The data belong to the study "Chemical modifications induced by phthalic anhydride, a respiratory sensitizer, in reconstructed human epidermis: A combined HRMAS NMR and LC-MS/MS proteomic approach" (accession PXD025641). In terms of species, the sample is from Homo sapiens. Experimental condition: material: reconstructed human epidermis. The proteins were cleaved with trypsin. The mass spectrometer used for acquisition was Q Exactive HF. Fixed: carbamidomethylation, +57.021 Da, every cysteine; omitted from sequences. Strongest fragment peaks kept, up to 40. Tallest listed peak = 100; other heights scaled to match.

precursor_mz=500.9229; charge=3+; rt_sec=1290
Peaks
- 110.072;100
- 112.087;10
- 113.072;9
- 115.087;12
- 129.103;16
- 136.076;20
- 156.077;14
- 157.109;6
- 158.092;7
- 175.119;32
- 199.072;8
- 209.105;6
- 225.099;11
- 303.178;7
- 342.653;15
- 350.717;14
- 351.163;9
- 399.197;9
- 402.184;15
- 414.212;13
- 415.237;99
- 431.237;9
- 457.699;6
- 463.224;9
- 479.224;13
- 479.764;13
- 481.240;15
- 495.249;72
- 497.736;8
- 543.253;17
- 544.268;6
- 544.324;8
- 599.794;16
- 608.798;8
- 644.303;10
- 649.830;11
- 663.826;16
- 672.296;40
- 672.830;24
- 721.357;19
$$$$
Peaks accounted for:
- 175.119: y1
- 303.178: y2
- 431.237: y3
- 544.324: y4
- 350.717: y5++
- 415.237: y6++
- 608.798: y9++
- 672.830: y10++
- 414.212: b3
- 543.253: b4
- 672.296: b5
- 479.224: b7++
- 599.794: b9++
- 663.826: b10++
- 157.109: y1-H2O
- 158.092: y1-NH3
- 644.303: a5
- 495.249: precursor-NH3+++
- 112.087: imm R-NH3
Possible sequences:
* RQEEEERLQQR 0.99
Molecular formula: C59H101N23O23
Calculated monoisotopic mass: 1499.7441 Da
Backbone bonds with an ion: 10 of 10
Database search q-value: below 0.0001
Organism: Homo sapiens
Stretches of unproven order: none